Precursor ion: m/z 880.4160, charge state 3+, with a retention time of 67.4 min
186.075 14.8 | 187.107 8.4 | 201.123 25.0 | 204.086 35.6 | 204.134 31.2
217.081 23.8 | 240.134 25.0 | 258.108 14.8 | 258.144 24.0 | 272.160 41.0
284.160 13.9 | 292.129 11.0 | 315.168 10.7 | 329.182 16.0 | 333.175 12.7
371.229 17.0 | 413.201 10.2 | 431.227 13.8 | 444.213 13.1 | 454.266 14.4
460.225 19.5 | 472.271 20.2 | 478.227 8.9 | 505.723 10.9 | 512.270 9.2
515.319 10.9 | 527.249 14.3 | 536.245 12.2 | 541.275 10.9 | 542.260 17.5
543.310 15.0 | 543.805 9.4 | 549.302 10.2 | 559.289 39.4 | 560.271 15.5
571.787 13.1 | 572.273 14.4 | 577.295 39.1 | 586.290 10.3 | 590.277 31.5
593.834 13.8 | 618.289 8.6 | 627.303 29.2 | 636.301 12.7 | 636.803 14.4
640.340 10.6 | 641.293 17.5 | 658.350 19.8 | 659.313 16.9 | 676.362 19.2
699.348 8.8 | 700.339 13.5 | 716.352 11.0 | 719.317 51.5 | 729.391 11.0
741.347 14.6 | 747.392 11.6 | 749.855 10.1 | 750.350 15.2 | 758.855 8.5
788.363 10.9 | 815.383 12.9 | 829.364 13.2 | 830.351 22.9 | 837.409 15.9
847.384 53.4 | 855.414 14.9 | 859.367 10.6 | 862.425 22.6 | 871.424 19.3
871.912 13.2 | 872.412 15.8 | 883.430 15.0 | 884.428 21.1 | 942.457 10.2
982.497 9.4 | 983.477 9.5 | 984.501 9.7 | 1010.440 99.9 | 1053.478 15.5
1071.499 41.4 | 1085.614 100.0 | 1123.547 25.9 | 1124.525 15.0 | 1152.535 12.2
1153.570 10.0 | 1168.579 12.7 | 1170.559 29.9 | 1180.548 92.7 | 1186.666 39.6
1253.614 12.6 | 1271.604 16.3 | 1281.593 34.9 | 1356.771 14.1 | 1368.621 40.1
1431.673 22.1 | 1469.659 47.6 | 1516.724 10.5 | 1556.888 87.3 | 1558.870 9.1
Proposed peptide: EKQGESPVSEVTSTGLYQEEQEGK
Match confidence: 0.99
Competing matches: none found
Modifications: none
Elemental formula: C110H175N29O46
Calculated mass: 2638.2246 Da
Precursor mass error: +0.6 ppm
Matched intensity: 54%
Bond coverage: 17 of 23
Order not fixed by the main ion series: E1-K2, Q3-E5, P7-V8, E20-Q21, G23-K24
Marked peaks: y2-NH3 (187.107), internal VT (201.123), y2 (204.134), internal ES (217.081), b2-H2O (240.134), internal QE (258.108), b2 (258.144), internal TGL (272.160), internal SPV (284.160), internal YQ (292.129), y3-H2O (315.168), y3 (333.175), internal ESPV (413.201), y4-NH3 (444.213), y8^2+ (505.723), internal PVSEV (512.270), b10-H2O^2+ (527.249), b10^2+ (536.245), b5 (572.273), y5 (590.277), b12-H2O^2+ (627.303), b12^2+ (636.301), b12^2+ isotope (636.803), y11^2+ (641.293), b6 (659.313), y6 (719.317), b15-H2O^2+ (749.855), b15-NH3^2+ (750.350), b15^2+ (758.855), y7-H2O (829.364), y7-NH3 (830.351), b8-H2O (837.409), y7 (847.384), b8 (855.414), b9 (942.457), y8 (1010.440), b10-H2O (1053.478), b10 (1071.499), y9 (1123.547), b11-H2O (1152.535), b11 (1170.559), y10 (1180.548), b12-H2O (1253.614), b12 (1271.604), y11 (1281.593), y12 (1368.621), y13 (1469.659), b15 (1516.724)

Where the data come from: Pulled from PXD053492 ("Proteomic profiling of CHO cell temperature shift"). Species of origin: Cricetulus griseus. Experimental condition: strain: CHO-K1 (monoclonal antibody producing); material: cells; medium: SFM-II; treatment: 37 °C (no shift). The peptides come from proteins digested with trypsin. Mass spectrometer Orbitrap Eclipse, fragmentation HCD.